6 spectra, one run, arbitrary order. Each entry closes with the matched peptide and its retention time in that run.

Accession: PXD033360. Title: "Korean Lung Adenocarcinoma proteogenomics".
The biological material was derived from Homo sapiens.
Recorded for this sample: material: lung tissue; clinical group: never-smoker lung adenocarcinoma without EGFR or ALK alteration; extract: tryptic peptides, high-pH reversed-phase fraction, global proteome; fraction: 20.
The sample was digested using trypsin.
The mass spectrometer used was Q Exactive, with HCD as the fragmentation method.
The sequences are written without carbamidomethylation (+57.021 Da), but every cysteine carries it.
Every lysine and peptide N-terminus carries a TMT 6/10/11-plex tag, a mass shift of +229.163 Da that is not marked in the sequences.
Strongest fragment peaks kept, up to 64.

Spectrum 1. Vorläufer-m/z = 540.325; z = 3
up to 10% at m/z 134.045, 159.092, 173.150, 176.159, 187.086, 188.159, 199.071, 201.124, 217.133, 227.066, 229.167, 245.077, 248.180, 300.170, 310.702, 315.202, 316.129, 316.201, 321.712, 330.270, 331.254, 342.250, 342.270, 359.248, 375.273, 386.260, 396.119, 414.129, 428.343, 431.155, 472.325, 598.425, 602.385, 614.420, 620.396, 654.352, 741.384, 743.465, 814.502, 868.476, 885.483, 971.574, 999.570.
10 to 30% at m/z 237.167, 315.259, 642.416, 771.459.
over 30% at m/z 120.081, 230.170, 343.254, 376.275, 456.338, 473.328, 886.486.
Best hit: IIWEDIFPK - 99%
What each peak is:
- 120.081: imm F
- 159.092: imm W
- 227.066: internal ED-H2O
- 230.170: intact tag
- 237.167: y2²⁺
- 245.077: internal ED
- 300.170: internal IW
- 310.702: y3²⁺
- 315.259: a1
- 316.129: internal WE
- 343.254: b1
- 359.248: y1-NH3
- 376.275: y1
- 428.343: a2
- 431.155: internal WED
- 456.338: b2
- 473.328: y2
- 602.385: y3-H2O
- 614.420: a3
- 620.396: y3
- 642.416: b3
- 743.465: a4
- 771.459: b4
- 868.476: b5-H2O
- 886.486: b5
- 971.574: a6
- 999.570: b6
RT (min): 175.9

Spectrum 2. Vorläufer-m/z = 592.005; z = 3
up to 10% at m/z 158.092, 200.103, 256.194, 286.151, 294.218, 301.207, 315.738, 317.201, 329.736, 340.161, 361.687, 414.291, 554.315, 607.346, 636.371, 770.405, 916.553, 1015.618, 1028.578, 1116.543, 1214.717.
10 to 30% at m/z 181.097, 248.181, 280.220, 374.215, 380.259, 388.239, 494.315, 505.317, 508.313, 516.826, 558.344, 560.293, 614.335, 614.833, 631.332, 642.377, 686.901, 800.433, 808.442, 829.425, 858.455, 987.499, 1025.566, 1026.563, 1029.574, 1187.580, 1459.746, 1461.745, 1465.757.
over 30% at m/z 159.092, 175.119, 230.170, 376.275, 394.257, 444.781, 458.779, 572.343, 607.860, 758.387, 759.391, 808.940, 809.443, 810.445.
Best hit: KAEEVQAWAQR - 99%
What each peak is:
- 158.092: y1-NH3
- 159.092: imm W
- 175.119: y1
- 200.103: internal QA
- 230.170: intact tag
- 286.151: y2-NH3
- 294.218: b1²⁺
- 329.736: b2²⁺
- 374.215: y3
- 394.257: b3²⁺
- 458.779: b4²⁺
- 508.313: b5²⁺
- 560.293: y4
- 572.343: b6²⁺
- 607.860: b7²⁺
- 631.332: y5
- 759.391: y6
- 858.455: y7
- 916.553: b4
- 987.499: y8
- 1015.618: b5
- 1116.543: y9
- 1187.580: y10
- 1214.717: b7
RT (min): 113.1

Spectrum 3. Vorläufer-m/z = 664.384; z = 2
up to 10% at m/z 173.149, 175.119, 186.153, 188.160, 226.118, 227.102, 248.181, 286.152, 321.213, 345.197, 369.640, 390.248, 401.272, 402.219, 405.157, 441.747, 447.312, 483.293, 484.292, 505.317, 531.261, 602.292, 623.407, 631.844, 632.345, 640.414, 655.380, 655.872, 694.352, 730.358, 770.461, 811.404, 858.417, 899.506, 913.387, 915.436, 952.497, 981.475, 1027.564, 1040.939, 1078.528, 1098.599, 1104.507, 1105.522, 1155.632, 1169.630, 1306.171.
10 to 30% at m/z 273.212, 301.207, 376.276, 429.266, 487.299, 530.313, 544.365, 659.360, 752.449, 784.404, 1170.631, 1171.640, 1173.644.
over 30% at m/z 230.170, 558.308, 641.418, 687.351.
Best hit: AQEEPPAK - 99%
What each peak is:
- 227.102: internal EP
- 230.170: intact tag
- 273.212: a1
- 301.207: b1
- 321.213: y4²⁺
- 376.276: y1
- 401.272: a2
- 429.266: b2
- 447.312: y2
- 530.313: a3
- 544.365: y3
- 558.308: b3
- 623.407: y4-H2O
- 641.418: y4
- 655.380: precursor-H2O²⁺
- 655.872: precursor-NH3²⁺
- 659.360: a4
- 687.351: b4
- 752.449: y5-H2O
- 770.461: y5
- 784.404: b5
- 899.506: y6
- 952.497: b7
- 1027.564: y7
RT (min): 89.2

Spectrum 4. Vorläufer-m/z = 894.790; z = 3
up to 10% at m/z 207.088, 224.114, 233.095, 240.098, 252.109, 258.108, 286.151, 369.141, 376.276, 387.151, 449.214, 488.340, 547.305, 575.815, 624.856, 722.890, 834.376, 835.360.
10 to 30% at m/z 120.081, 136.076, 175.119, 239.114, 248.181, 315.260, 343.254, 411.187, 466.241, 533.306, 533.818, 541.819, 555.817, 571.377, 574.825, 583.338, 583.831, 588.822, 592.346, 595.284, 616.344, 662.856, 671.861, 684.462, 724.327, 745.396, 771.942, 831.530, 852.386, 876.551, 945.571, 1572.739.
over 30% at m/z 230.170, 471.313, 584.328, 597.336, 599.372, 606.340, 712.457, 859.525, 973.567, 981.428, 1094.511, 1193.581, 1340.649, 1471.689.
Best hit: LQQLFNHTMFVLEQEEYQR - 99%
What each peak is:
- 120.081: imm F
- 136.076: imm Y
- 175.119: y1
- 224.114: internal NH-CO
- 230.170: intact tag
- 233.095: internal TM
- 239.114: internal HT
- 240.098: internal EQ-H2O
- 252.109: internal NH
- 258.108: internal EQ
- 286.151: y2-NH3
- 315.260: a1
- 343.254: b1
- 369.141: internal EQE-H2O
- 387.151: internal EQE
- 449.214: y3-NH3
- 466.241: y3
- 471.313: b2
- 547.305: b7-NH3²⁺
- 555.817: b7²⁺
- 571.377: a3
- 595.284: y4
- 597.336: b8-H2O²⁺
- 599.372: b3
- 606.340: b8²⁺
- 662.856: b9-H2O²⁺
- 671.861: b9²⁺
- 684.462: a4
- 712.457: b4
- 724.327: y5
- 745.396: b10²⁺
- 831.530: a5
- 834.376: y6-H2O
- 835.360: y6-NH3
- 852.386: y6
- 859.525: b5
- 945.571: a6
- 973.567: b6
- 981.428: y7
- 1094.511: y8
- 1193.581: y9
- 1340.649: y10
- 1471.689: y11
- 1572.739: y12
RT (min): 173.3

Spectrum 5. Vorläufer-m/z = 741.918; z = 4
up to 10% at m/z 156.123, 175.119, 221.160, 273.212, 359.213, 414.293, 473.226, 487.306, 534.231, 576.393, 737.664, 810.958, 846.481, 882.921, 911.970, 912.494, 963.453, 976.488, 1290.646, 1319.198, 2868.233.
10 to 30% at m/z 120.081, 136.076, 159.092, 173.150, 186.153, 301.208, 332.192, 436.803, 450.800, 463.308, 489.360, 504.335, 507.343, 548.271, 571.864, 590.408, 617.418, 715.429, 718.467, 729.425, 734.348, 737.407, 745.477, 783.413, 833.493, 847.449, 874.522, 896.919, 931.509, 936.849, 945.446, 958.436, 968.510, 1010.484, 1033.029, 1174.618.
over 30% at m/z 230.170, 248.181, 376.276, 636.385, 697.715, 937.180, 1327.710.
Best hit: AIKELEEWYARQDEQLQK - 99%
What each peak is:
- 136.076: imm Y
- 159.092: imm W
- 230.170: intact tag
- 273.212: a1
- 301.208: b1
- 376.276: y1
- 414.293: b2
- 450.800: b4²⁺
- 487.306: y2-NH3
- 504.335: y2
- 507.343: b5²⁺
- 571.864: b6²⁺
- 617.418: y3
- 636.385: b7²⁺
- 697.715: b13³⁺
- 729.425: b8²⁺
- 737.407: precursor-H2O⁴⁺
- 737.664: precursor-NH3⁴⁺
- 745.477: y4
- 783.413: b15³⁺
- 810.958: b9²⁺
- 846.481: b10²⁺
- 847.449: y11²⁺
- 874.522: y5
- 911.970: y12²⁺
- 976.488: y13²⁺
- 1033.029: y14²⁺
- 1174.618: b15²⁺
- 1327.710: y9-NH3
RT (min): 158.1

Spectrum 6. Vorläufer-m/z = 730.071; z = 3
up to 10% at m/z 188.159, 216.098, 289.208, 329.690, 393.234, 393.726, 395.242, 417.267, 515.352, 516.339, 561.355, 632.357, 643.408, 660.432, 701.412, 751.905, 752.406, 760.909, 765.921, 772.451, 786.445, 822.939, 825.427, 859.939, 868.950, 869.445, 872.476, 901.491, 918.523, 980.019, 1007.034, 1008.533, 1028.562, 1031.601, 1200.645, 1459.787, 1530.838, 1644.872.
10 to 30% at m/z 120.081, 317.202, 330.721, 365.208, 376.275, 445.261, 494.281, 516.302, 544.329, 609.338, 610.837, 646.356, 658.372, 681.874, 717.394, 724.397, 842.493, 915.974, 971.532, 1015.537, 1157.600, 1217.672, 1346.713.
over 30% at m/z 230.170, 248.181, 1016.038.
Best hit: SQVNALEGELEEQRK - 99%
What each peak is:
- 230.170: intact tag
- 289.208: a1
- 317.202: b1
- 330.721: y3²⁺
- 376.275: y1
- 395.242: y4²⁺
- 417.267: a2
- 445.261: b2
- 515.352: y2-NH3
- 516.302: y6²⁺
- 516.339: a3
- 544.329: b3
- 609.338: y8²⁺
- 643.408: y3-NH3
- 658.372: b4
- 660.432: y3
- 724.397: precursor-NH3³⁺
- 765.921: y11²⁺
- 772.451: y4-NH3
- 822.939: y12²⁺
- 842.493: b6
- 872.476: y13²⁺
- 901.491: y5-NH3
- 918.523: y5
- 971.532: b7
- 1028.562: b8
- 1031.601: y6
- 1157.600: b9
- 1200.645: y8-NH3
- 1217.672: y8
- 1346.713: y9
- 1459.787: y10
- 1530.838: y11
- 1644.872: y12
RT (min): 133.0